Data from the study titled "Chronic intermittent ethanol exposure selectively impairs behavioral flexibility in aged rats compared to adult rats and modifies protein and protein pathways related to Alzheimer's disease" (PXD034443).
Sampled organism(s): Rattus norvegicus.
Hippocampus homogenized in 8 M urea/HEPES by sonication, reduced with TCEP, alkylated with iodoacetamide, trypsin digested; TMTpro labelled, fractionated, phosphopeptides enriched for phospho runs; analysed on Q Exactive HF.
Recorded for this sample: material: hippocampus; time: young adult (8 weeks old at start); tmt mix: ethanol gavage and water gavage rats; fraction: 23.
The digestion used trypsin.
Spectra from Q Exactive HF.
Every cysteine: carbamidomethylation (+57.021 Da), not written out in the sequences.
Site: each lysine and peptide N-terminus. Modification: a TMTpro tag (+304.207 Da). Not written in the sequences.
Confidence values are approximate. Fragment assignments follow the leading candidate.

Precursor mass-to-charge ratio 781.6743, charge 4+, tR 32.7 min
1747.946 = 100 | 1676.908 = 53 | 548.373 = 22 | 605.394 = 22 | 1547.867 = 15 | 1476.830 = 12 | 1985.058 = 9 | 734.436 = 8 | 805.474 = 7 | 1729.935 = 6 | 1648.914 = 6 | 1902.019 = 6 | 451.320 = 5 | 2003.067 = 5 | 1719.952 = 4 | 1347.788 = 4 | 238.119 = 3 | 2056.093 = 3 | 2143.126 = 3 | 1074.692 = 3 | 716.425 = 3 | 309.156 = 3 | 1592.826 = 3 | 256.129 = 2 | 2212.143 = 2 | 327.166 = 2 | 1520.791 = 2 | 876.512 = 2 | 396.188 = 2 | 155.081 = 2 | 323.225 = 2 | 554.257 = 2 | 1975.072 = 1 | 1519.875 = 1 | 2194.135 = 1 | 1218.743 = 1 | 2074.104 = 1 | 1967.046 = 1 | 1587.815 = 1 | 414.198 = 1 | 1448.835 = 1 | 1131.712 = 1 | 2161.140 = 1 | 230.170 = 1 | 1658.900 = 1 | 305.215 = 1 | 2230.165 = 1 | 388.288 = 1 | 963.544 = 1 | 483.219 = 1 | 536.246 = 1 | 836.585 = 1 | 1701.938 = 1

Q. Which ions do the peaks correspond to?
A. b11 1747.946; b10 1676.908; y2 548.373; y3 605.394; b9 1547.867; b8 1476.830; b14-H2O 1985.058; y4 734.436; y5 805.474; b11-H2O 1729.935; a10 1648.914; b13 1902.019; y1 451.320; b14 2003.067; a11 1719.952; b7 1347.788; internal PGT-H2O 238.119; b15-H2O 2056.093; b16-H2O 2143.126; b4 1074.692; y4-H2O 716.425; internal PGT 256.129; internal APGT 327.166; y6 876.512; internal PG 155.081; a14 1975.072; a9 1519.875; b6 1218.743; b15 2074.104; internal PGTAS 414.198; a8 1448.835; b5 1131.712; b16 2161.140; b10-H2O 1658.900; cleaved tag 305.215; b17-H2O 2230.165; y7 963.544; b2 836.585

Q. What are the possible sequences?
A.
1. KVTHGSEEAEAPGTASSAAEGPK, near certain, 99%

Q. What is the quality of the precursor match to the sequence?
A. The m/z should be 781.6739 in theory, so the error is +0.5 ppm.

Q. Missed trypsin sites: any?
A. 1, namely after K1.

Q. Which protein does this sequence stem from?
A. NudC domain containing 3 (Nudcd3, A0A8I6A4I4), residues 143 to 165 (shared; other genes: 1).